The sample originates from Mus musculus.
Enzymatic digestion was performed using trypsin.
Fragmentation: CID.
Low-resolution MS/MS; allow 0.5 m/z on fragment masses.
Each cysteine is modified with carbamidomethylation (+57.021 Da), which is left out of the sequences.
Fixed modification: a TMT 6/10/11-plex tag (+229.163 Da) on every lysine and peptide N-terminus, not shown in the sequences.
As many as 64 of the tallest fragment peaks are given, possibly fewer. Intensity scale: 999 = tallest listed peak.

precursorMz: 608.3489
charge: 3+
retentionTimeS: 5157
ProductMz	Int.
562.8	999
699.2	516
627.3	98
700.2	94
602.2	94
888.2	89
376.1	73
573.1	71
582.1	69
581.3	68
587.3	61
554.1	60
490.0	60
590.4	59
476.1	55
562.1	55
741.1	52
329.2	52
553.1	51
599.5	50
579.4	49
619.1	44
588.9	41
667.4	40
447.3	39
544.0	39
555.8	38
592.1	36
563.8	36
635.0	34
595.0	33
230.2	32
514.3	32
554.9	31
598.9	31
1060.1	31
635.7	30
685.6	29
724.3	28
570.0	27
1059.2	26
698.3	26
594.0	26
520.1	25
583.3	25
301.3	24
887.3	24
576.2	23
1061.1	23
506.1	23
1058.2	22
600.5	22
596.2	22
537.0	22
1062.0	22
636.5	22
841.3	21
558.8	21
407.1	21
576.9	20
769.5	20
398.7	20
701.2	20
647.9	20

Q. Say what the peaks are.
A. y1 +K at 376.1; y2 +N at 490.0; y3 +E at 619.1; y7^2 at 514.3; y8^2 +P at 562.8; y9^2 +Q at 627.3; b4 at 699.2; b4 M+1 at 700.2

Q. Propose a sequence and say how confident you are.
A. VELQPPPDVENK (confidence 99%)

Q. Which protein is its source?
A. MAP7 domain-containing protein 2 (Map7d2, A2AG50), residues 613 to 624.

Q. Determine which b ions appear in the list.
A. b4.

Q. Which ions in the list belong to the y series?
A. y1, y2, y3, y7, y8 and y9.